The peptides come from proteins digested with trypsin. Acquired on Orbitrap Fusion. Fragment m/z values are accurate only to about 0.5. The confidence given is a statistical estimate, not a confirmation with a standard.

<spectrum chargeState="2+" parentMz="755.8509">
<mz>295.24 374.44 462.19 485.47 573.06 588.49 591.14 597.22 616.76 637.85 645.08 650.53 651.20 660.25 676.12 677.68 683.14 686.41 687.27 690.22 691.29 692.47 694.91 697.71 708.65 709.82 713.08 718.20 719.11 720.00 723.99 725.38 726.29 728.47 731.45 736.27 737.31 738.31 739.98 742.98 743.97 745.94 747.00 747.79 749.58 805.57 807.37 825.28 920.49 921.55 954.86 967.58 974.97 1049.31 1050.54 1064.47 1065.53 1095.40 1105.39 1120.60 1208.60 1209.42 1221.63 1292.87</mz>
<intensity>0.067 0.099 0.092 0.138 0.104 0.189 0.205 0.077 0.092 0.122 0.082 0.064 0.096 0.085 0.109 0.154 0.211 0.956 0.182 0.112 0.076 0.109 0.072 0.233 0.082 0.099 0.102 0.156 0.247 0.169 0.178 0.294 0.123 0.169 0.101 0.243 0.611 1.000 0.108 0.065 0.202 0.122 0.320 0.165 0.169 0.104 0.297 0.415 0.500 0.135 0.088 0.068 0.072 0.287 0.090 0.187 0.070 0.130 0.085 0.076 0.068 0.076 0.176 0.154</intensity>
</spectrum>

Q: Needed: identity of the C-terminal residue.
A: R, arginine.

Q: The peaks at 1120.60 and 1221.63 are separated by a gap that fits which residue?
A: A gap of 101.03 fits threonine (T), residue mass 101.05.

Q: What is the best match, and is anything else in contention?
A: AM(ox)ATAEYAPNTAQR - 99%

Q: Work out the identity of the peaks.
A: y3 = 374.44 | y6 = 686.41 | y8 = 920.49 | y9 = 1049.31 | y10 = 1120.60 | y11 = 1221.63 | b5 = 462.19 | b6 = 591.14 | b8 = 825.28 | b12 = 1208.60 | b7-H2O = 736.27 | b8-H2O = 807.37 | parent-H2O++ = 747.00 | y6 iso1 = 687.27 | y8 iso1 = 921.55